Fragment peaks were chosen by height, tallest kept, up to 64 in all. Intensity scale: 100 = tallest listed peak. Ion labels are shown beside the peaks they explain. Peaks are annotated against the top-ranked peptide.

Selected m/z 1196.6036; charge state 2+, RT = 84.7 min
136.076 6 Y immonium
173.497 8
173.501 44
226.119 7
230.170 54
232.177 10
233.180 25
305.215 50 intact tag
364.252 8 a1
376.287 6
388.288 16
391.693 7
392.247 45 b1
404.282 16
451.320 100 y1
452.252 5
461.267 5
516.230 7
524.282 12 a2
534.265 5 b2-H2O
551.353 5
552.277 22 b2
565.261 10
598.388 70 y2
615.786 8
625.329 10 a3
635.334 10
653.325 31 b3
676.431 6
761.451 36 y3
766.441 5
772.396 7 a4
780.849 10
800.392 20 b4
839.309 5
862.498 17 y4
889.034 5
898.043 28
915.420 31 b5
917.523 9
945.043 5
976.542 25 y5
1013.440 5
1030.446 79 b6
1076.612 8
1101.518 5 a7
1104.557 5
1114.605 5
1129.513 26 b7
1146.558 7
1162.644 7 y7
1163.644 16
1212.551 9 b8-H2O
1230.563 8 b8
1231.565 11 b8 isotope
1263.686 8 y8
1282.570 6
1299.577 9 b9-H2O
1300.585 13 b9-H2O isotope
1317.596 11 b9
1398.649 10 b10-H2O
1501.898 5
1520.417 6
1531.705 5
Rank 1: (tmtpro)-SC(cam)TFDDVTSVNTYFK(tmtpro)
Confidence: firm
PTMs: a TMTpro tag on the N-terminus, carbamidomethylation on C2 and a TMTpro tag on K15
Chemical formula: C94[13C]14H164N20[15N]4O34S
Explained intensity: 64%
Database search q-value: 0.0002
Protein match: Synaptic vesicle glycoprotein 2C (Sv2c, Q9Z2I6)
Position in protein: 519-533
Taxon: Rattus norvegicus
Residues whose order the peaks leave open: none

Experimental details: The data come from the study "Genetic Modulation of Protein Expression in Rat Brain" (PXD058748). The material is from Rattus norvegicus. Experimental condition: material: whole brain. The protease used was trypsin. Tandem mass spectra were obtained on Orbitrap Fusion by means of HCD fragmentation.